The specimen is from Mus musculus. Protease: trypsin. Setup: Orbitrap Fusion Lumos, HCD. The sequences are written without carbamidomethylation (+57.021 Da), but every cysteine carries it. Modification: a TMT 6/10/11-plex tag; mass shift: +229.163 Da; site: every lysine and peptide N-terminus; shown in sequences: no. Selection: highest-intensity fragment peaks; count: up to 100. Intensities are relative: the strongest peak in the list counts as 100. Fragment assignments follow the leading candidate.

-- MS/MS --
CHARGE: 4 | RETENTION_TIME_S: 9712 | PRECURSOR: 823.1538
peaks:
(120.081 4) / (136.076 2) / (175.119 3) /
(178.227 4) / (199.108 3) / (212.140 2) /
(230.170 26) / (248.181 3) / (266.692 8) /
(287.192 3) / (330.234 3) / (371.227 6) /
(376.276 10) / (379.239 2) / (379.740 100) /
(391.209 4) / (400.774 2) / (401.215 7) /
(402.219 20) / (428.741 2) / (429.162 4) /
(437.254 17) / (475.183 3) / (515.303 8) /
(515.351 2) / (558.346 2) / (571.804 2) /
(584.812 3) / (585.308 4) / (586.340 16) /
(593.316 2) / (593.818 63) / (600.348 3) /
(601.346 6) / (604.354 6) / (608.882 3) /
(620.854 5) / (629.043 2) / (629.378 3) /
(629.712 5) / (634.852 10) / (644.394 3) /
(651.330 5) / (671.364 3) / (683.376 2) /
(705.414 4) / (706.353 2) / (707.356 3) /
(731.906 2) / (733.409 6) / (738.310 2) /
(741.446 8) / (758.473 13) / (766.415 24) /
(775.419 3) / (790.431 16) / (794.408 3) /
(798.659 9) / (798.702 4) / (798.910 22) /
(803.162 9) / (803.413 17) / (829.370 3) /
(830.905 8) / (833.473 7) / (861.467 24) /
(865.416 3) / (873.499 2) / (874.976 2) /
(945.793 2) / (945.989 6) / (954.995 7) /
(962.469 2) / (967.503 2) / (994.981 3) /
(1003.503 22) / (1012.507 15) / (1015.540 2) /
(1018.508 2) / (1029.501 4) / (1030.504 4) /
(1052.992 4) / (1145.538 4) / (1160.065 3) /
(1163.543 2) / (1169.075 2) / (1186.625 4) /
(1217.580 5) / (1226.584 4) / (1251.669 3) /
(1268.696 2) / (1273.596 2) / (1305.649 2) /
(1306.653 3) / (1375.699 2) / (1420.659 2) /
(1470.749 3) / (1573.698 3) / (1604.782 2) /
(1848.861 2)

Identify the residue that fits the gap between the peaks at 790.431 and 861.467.
Gap: 71.036 | Match: alanine (A) | Residue mass: 71.037

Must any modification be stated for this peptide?
Yes, it has phosphorylation on S14.

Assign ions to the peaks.
376.276  y1 +K
266.692  y2 2+ +R
758.473  y4 +PE
379.740  y4 2+
873.499  y5 +D
437.254  y5 2+
1186.625  y8 +PTD
593.818  y8 2+
651.330  y9 2+ +D
830.905  y12 2+ +PFD
287.192  b1 +G
402.219  b2 +D
515.303  b3 +L
586.340  b4 +A
733.409  b5 +F
790.431  b6 +G
861.467  b7 +A
1015.540  b9 +PG
1268.696  b11 +PR
634.852  b11 2+
683.376  b12 2+ +P
731.906  b13 2+ +P
994.981  b17 2+
515.351  y2-NH3
644.394  y3-NH3
741.446  y4-NH3
371.227  y4-NH3 2+
428.741  y5-NH3 2+
584.812  y8-H2O 2+
585.308  y8-NH3 2+
865.416  y13-H3PO4 2+
962.469  y15-H3PO4 2+
1251.669  b11-NH3
766.415  b14-H3PO4 2+
945.989  b17-H3PO4 2+
1003.503  b18-H3PO4 2+
1160.065  b21-H3PO4 2+
1217.580  b22-H3PO4 2+
558.346  a4
705.414  a5
833.473  a7
798.659  parent-H3PO4 4+
199.108  internal-PT
429.162  internal-DDPT
475.183  internal-PFDD
120.081  imm F
230.170  whole tag
798.910  parent-H3PO4 4+ isotope

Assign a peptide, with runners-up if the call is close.
GDLAFGAPGPRPPS[Phospho]PFDDPTDDPERK, very high